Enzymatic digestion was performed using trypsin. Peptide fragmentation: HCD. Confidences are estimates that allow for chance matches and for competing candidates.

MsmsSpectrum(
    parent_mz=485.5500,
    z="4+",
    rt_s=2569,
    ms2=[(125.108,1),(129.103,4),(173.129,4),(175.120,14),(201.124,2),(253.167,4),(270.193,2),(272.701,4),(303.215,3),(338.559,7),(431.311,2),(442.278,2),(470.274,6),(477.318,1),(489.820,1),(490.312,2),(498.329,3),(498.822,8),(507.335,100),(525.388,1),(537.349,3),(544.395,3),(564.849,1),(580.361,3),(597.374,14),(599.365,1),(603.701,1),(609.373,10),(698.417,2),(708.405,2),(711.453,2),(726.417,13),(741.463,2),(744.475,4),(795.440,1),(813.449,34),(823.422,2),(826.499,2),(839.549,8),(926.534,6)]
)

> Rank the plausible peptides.
LSELRVIDLRAELKKR, probability 99%

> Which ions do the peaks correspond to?
173.13 -> a2+, 175.12 -> y1+, 201.12 -> b2+, 270.19 -> int(LR), 272.70 -> y4++, 303.22 -> y2+, 338.56 -> y8+++, 431.31 -> y3+, 442.28 -> y7-NH3++, 470.27 -> int(LRAE), 498.33 -> y8-H2O++, 498.82 -> y8-NH3++, 507.34 -> y8++, 537.35 -> y13+++, 544.40 -> y4+, 564.85 -> y9++, 580.36 -> y14+++, 609.37 -> y15+++, 698.42 -> b6+, 744.48 -> y6+, 926.53 -> b8+

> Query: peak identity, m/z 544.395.
m/z 544.395 is y4+: the last 4 residues (LKKR), charge 1+.

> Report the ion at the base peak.
The peak at m/z 507.335 comes from y8++, that is, the last 8 residues (LRAELKKR), charge 2+.